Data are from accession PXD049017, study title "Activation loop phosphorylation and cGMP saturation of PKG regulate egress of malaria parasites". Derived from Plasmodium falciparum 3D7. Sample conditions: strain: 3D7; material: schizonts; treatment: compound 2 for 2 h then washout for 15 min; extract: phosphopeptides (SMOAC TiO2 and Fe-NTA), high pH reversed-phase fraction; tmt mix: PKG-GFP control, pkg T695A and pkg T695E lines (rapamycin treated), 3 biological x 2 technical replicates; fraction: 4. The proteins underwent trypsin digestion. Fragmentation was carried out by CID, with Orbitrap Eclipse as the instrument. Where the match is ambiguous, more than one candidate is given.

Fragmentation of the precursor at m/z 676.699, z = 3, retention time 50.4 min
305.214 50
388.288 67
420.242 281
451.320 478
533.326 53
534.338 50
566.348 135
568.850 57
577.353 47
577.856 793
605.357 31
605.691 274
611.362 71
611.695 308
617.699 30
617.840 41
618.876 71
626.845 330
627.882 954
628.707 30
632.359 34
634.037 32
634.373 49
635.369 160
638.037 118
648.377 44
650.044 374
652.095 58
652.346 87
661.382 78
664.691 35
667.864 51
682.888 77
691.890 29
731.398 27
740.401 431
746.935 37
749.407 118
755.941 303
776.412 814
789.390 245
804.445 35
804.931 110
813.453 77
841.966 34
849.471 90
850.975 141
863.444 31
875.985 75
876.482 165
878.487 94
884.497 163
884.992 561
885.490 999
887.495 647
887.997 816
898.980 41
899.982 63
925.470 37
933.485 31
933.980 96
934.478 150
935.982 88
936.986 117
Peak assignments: cleaved tag 305.21; b1 420.24; y1 451.32; b2 533.33; y4-H3PO4^2+ 534.34; y2 566.35; y5-H3PO4^2+ 577.86; y5-H2O^2+ 617.84; y5^2+ 626.85; y3-H3PO4 635.37; b6^2+ 648.38; b3 661.38; b7-H3PO4^2+ 682.89; b8-H3PO4^2+ 740.40; y8-H3PO4^2+ 755.94; b4 776.41; b8^2+ 789.39; y8^2+ 804.93; b5 863.44
Call: [TMTpro]-DLQDSK[TMTpro]S[Phospho]DK[TMTpro]
P(correct): 0.99
Modifications: a TMTpro tag on the N-terminus, a TMTpro tag on K6, phosphorylation on S7 and a TMTpro tag on K9 | Elemental formula: C65[13C]21H146N15[15N]6O31P | Monoisotopic mass: 2027.0758 Da | Bond coverage: 8 of 8 | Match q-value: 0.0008 | Source protein: Casein kinase II subunit beta (PF3D7_1103700, Q8IIW5) | Location: 9-17 | Residues whose order the peaks leave open: none